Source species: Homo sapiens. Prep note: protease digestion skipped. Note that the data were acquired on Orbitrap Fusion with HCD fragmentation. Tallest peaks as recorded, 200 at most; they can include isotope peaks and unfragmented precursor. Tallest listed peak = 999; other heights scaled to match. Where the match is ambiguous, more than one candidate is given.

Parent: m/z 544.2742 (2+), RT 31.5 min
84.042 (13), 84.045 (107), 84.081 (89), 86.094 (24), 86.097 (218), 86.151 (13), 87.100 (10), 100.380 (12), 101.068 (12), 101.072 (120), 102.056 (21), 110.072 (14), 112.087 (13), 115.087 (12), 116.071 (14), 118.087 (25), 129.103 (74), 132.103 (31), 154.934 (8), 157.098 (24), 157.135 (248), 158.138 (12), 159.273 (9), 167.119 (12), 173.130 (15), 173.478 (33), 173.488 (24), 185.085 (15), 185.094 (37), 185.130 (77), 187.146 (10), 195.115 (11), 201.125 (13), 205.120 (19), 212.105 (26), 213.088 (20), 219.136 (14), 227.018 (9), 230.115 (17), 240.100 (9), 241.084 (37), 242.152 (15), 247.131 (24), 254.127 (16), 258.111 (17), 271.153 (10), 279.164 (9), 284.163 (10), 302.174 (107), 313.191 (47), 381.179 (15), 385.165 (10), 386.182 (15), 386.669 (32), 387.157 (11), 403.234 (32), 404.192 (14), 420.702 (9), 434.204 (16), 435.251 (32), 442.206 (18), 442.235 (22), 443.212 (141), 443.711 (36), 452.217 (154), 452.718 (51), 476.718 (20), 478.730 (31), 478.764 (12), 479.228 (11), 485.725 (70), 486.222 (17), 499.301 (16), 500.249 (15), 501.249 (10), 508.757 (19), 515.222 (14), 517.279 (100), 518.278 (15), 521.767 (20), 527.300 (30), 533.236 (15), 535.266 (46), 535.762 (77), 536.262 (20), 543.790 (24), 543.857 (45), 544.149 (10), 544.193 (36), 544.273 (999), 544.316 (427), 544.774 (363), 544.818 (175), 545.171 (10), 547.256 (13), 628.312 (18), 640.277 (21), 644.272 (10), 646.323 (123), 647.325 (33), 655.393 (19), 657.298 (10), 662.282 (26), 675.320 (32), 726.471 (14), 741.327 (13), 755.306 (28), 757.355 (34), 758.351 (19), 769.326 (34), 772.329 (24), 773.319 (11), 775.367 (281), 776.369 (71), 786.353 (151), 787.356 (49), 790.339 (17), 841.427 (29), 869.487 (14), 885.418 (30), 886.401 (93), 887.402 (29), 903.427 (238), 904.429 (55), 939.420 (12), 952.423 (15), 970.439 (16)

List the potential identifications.
ALQEENRDL, probability 0.99

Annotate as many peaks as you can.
[(132.103, "y1 +L"), (247.131, "y2 +D"), (403.234, "y3 +R"), (517.279, "y4 +N"), (646.323, "y5 +E"), (775.367, "y6 +E"), (903.427, "y7 +Q"), (452.217, "y7++"), (508.757, "y8++ +L"), (185.130, "b2 +AL"), (313.191, "b3 +Q"), (442.235, "b4 +E"), (841.427, "b7 +ENR"), (478.730, "b8++ +D"), (500.249, "y4-NH3"), (628.312, "y5-H2O"), (757.355, "y6-H2O"), (885.418, "y7-H2O"), (886.401, "y7-NH3"), (443.212, "y7-H2O++"), (167.119, "b2-H2O"), (939.420, "b8-NH3"), (157.135, "a2"), (535.762, "parent-NH3++"), (230.115, "internal-QE-CO"), (240.100, "internal-QE-H2O"), (242.152, "internal-LQ"), (258.111, "internal-QE"), (271.153, "internal-NR"), (386.182, "internal-NRD"), (387.157, "internal-QEE"), (84.045, "E-H2O immonium"), (86.097, "L/I immonium"), (101.072, "Q immonium"), (102.056, "E immonium"), (112.087, "R-NH3 immonium"), (87.100, "L/I immonium iso1"), (158.138, "a2 iso1"), (443.711, "y7-H2O++ iso1"), (452.718, "y7++ iso1"), (479.228, "b8++ iso1"), (501.249, "y4-NH3 iso1"), (518.278, "y4 iso1"), (536.262, "parent-NH3++ iso1"), (647.325, "y5 iso1"), (776.369, "y6 iso1"), (887.402, "y7-NH3 iso1"), (904.429, "y7 iso1")]

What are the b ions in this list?
b2, b3, b4, b7 and b8.